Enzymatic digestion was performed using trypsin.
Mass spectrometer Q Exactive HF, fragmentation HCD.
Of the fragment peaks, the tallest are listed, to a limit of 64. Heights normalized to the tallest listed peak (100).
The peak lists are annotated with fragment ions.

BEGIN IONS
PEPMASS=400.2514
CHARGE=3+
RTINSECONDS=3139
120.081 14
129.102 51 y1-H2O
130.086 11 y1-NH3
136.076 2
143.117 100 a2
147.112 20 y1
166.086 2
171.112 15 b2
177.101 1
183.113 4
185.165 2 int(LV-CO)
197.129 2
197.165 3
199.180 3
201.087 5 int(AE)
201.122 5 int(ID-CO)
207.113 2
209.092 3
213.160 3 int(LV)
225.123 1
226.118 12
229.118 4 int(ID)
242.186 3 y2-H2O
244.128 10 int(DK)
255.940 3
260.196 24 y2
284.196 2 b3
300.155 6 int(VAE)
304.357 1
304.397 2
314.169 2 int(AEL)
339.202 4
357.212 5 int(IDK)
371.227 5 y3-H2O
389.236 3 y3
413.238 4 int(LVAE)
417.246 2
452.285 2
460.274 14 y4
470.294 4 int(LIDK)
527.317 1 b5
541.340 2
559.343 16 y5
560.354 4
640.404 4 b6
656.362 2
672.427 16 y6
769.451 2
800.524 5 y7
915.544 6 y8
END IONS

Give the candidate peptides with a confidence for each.
GLIDKLVAELK, 99%

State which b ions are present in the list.
b2, b3, b5 and b6.

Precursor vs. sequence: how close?
The deviation from the calculated m/z of 400.2517 is -0.8 ppm.

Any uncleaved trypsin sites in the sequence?
The number of missed sites is 1: after K5.

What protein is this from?
Uncharacterized protein (PCOR1329_LOCUS78555, A0ABN9XTB9, Prorocentrum cordatum), residues 100 to 110.